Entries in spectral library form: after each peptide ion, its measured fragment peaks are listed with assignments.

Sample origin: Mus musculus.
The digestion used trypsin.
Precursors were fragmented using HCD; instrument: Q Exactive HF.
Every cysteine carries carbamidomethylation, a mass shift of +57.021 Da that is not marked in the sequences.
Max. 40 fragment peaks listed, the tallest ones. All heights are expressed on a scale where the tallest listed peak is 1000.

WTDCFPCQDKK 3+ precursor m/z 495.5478
147.113/204 (y1)
159.092/936 (imm W)
170.060/406
171.077/71
175.119/139
189.086/118
200.139/390
217.081/116
228.134/133
244.167/97
258.089/88
271.109/82
275.209/170 (y2)
276.064/137
280.111/155
377.113/136 (internal TDC)
386.144/128
388.186/121 (y6(2+))
390.234/99 (y3)
403.159/118 (b3)
445.251/273
455.157/69
464.224/116
473.227/256
486.236/155
501.178/271 (internal PCQD)
518.163/92
541.743/85 (y8(2+))
546.167/136
575.304/98
620.323/82
629.273/138 (internal PCQDK)
661.318/157
662.328/192
678.322/262 (y5)
691.352/82
761.393/149
762.396/260
775.377/1000 (y6)
922.451/146 (y7)
How sure: 0.99

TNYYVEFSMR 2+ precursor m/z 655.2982
147.113/47
157.061/35
158.093/36 (y1-NH3)
171.077/94
172.071/54
175.119/183 (y1)
181.061/85
188.103/103 (a2)
198.087/55 (b2-H2O)
199.071/106 (b2-NH3)
216.098/1000 (b2)
229.120/40 (internal VE)
235.145/33
244.166/31
250.118/64
251.068/42
289.133/46 (y2-NH3)
299.139/104 (internal YY-CO)
306.161/44 (y2)
327.133/74 (internal YY)
334.140/172
361.151/35 (b3-H2O)
362.133/57 (b3-NH3)
376.170/34
379.162/204 (b3)
393.192/79 (y3)
497.204/142
523.235/34 (y4-NH3)
540.261/254 (y4)
619.936/37
620.272/47
651.291/37 (y5-H2O)
652.289/42
669.303/434 (y5)
768.371/708 (y6)
777.390/46
778.416/49
849.474/46
931.435/584 (y7)
1094.499/445 (y8)
How sure: 0.99